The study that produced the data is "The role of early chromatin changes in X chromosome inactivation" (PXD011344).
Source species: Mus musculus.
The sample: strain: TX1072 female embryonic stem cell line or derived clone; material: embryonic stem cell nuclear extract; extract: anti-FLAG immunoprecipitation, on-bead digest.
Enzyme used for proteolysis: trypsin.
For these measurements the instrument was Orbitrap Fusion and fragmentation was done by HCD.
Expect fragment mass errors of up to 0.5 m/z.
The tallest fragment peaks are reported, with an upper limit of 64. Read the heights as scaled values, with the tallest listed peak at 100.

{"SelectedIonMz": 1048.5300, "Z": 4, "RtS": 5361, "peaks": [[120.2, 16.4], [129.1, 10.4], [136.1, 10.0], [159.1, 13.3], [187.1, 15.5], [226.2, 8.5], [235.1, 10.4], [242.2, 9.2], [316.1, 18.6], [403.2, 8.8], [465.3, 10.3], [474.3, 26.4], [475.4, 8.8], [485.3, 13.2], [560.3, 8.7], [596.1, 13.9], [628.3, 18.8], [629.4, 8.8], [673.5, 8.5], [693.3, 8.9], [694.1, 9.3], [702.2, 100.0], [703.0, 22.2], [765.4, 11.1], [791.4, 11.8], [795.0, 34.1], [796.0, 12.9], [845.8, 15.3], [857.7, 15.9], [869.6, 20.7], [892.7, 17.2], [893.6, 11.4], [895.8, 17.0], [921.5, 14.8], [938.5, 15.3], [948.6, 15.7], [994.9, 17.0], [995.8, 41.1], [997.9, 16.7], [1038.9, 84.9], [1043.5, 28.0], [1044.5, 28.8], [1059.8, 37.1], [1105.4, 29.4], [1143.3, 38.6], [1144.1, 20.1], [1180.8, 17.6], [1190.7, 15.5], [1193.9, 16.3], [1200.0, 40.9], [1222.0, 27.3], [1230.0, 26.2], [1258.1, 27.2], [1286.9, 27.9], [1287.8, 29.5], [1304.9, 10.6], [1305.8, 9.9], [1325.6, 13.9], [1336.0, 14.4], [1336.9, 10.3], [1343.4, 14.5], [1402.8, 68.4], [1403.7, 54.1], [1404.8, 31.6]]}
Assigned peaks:
465.3	y4
948.6	y8
1190.7	y10
1402.8	y12
702.2	y12++
1222.0	y23++
857.7	y24+++
895.8	y25+++
1143.3	y32+++
1180.8	y33+++
1200.0	y34+++
1286.9	y37+++
1336.0	y38+++
187.1	b2
765.4	b8
129.1	y1-H2O
560.3	y5-H2O
1287.8	y11-H2O
316.1	b3-H2O
403.2	b4-H2O
159.1	a2
938.5	a10
120.2	imm(F)
1403.7	y12 isotope
Match: VSFSSSGLNSLEGEINKGPNVSGLQCAIPDLENQKLNFGK - very likely, 90%
Mods: none
Elemental formula: C181H292N50O62S
Monoisotopic mass: 4190.0954 Da
Precursor mass error: -1.1 ppm
Matched intensity: 44%
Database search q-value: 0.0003
Residues whose order the peaks leave open: V1-S2, N9-I15, G18-I28, P29-D30, L31-E32, N33-L36, N37-K40